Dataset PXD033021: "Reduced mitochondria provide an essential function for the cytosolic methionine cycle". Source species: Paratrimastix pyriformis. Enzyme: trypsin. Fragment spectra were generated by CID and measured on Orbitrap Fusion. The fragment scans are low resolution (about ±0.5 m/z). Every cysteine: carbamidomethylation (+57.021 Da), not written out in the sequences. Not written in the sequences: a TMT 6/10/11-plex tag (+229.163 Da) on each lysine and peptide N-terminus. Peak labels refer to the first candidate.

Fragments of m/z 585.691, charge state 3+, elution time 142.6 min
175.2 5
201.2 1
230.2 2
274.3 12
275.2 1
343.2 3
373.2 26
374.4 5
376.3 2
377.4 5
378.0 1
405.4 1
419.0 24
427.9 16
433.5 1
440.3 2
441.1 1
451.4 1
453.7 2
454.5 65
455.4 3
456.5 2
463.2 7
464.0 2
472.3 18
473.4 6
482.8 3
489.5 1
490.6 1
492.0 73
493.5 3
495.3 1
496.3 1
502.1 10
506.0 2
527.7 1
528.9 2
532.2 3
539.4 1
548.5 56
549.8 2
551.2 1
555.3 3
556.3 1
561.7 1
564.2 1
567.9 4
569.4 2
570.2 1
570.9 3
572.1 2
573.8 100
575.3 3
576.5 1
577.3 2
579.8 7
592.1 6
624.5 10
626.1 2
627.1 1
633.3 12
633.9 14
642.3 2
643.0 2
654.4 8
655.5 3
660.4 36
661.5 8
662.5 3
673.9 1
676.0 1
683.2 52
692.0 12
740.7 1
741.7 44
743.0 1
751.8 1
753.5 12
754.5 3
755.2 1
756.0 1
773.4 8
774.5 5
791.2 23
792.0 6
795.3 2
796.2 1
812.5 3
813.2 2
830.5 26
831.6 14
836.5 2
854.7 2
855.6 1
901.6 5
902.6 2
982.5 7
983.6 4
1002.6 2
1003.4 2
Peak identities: 175.2 (y1 +R) | 274.3 (y2 +V) | 373.2 (y3 +V) | 472.3 (y4 +V) | 660.4 (y6 +ST) | 773.4 (y7 +L) | 830.5 (y8 +G) | 901.6 (y9 +A) | 1002.6 (y10 +T) | 502.1 (y10++) | 343.2 (b1 +I) | 440.3 (b2 +P) | 555.3 (b3 +D) | 654.4 (b4 +V) | 753.5 (b5 +V) | 427.9 (b6++ +T) | 463.2 (b7++ +A) | 982.5 (b8 +G) | 492.0 (b8++) | 548.5 (b9++ +L) | 692.0 (b12++ +STV) | 741.7 (b13++ +V) | 791.2 (b14++ +V) | 812.5 (y8-H2O) | 454.5 (b7-H2O++) | 482.8 (b8-H2O++) | 683.2 (b12-H2O++) | 374.4 (y3 isotope) | 473.4 (y4 isotope) | 556.3 (b3 isotope) | 655.5 (b4 isotope) | 661.5 (y6 isotope) | 754.5 (b5 isotope) | 774.5 (y7 isotope) | 831.6 (y8 isotope) | 902.6 (y9 isotope) | 983.6 (b8 isotope)
Shortlist:
1) IPDVVTAGLSTVVVR (confident, 99%)
Modified residues: only the fixed ones | Elemental formula: C76[13C]4H140N19[15N]O23 | Calculated mass: 1754.0505 Da | Matched intensity: 68% | Bonds covered: 13 of 14 | Source protein: Threonylcarbamoyl-AMP synthase (PAPYR_4095, A0ABQ8UN34) | Protein positions: 117-131 | Protein's organism: Paratrimastix pyriformis | Residues the ladder does not order: S10-T11